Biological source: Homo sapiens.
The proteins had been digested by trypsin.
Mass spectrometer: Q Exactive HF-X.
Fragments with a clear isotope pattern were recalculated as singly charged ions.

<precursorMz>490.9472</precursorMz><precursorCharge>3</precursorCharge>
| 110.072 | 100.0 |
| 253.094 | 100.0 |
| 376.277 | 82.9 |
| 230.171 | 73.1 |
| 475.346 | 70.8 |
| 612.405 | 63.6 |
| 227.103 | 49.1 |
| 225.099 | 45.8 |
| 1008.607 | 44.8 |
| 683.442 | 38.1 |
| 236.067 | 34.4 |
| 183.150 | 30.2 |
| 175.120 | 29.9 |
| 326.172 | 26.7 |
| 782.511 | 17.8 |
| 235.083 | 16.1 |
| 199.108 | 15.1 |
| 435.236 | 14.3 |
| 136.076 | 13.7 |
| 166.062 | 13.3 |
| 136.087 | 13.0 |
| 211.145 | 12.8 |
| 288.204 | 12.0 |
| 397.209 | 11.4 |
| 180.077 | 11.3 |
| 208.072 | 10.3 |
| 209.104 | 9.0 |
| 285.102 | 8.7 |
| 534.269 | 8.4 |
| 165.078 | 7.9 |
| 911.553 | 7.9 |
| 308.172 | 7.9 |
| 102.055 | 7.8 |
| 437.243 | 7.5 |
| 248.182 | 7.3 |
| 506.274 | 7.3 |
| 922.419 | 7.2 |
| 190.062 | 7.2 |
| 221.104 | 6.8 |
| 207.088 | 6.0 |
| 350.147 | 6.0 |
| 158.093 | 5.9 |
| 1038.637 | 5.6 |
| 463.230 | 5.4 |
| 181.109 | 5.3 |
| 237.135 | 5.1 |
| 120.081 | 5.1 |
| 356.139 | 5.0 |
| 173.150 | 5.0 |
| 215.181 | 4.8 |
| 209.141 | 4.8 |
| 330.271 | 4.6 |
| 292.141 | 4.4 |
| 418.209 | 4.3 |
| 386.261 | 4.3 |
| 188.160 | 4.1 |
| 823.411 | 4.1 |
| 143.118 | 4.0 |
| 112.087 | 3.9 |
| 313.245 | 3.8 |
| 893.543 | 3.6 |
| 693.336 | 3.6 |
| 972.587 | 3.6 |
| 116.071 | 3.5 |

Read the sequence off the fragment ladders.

For the precursor at m/z 490.9472 in charge state 3+, the neutral mass is 1469.820 Da.

y ladder (C-terminus first), start = water + proton (19.018):
y1 376.277: +357.259 = K(+229.16)
y2 475.346: +99.069 = V
y3 612.405: +137.059 = H
y4 683.442: +71.037 = A
y5 782.511: +99.069 = V
y6 911.553: +129.042 = E
y7 1008.607: +97.054 = P
The last y ion falls 462.22 short of MH+, which corresponds to a gap that this step does not resolve

b series | from N-terminus | start H+ (1.007):
b2 253.094: +252.087 = a gap consistent with D + H
b3 350.147: +97.053 = P
b4 463.230: +113.083 = L/I

Partial sequence: [252.087 Da]PLPEVAHVK[+229.1629]. Read L as L or I.

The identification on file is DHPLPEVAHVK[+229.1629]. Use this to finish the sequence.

DH weighs 252.086, for the gap of 252.087.
The whole peptide comes to 1469.819 Da, against 1469.820 measured.

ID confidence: 99%
Marked peaks: 376.28 [y1]; 475.35 [y2]; 612.41 [y3]; 683.44 [y4]; 782.51 [y5]; 911.55 [y6]; 1008.61 [y7]; 253.09 [b2]; 350.15 [b3]; 463.23 [b4]; 893.54 [y6-H2O]; 235.08 [b2-H2O]; 225.10 [a2]; 435.24 [a4]; 181.11 [int(AH-CO)]; 183.15 [int(PL-CO)]; 199.11 [int(PE-CO)]; 209.10 [int(AH)]; 209.14 [int(HV-CO)]; 211.15 [int(PL)]; 227.10 [int(PE)]; 237.14 [int(HV)]; 308.17 [int(VAH)]; 326.17 [int(PEV)]; 397.21 [int(PEVA)]; 437.24 [int(PLPE)]; 534.27 [int(PEVAH)]; 102.06 [E immonium]; 110.07 [H immonium]; 230.17 [tag ion]